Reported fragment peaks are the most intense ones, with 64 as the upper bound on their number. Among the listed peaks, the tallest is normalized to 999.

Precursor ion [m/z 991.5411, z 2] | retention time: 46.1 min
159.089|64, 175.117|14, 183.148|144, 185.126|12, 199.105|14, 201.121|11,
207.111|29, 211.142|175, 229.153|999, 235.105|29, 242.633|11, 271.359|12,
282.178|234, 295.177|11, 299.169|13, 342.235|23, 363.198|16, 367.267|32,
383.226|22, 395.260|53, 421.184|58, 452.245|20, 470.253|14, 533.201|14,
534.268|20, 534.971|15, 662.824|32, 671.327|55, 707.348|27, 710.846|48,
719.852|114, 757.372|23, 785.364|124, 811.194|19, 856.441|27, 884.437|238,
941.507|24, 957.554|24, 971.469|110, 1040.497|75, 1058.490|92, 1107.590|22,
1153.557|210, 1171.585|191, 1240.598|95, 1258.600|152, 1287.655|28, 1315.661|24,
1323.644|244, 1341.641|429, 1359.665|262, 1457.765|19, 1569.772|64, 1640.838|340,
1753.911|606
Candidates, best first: {"SFWINHVSSLSTPLAIPL": "99%"}
Modifications: none
Chemical formula: C94H144N22O25
Theoretical neutral mass: 1981.0673 Da
Matched intensity: 86%
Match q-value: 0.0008
Stretches of unproven order: S1-F2, N5-H6, P13-L14, P17-L18
Peak annotations:
y2: 229.153
y3: 342.235
b2: 235.105
b3: 421.184
b4: 534.268
b6: 785.364
b7: 884.437
b8: 971.469
b9: 1058.490
b10: 1171.585
b11: 1258.600
b12: 1359.665
b14: 1569.772
b15: 1640.838
b16: 1753.911
y2-H2O: 211.142
y4-H2O: 395.260
b9-H2O: 1040.497
b10-H2O: 1153.557
b11-H2O: 1240.598
b12-H2O: 1341.641
b12-H2O^2+: 671.327
b13-H2O^2+: 719.852
a2: 207.111
a6: 757.372
a7: 856.441
int LA: 185.126
int TP: 199.105
int SL: 201.121
int PLA: 282.178
int TPLA: 383.226
imm(W): 159.089

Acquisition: Source species: Arabidopsis thaliana. The proteins underwent trypsin digestion.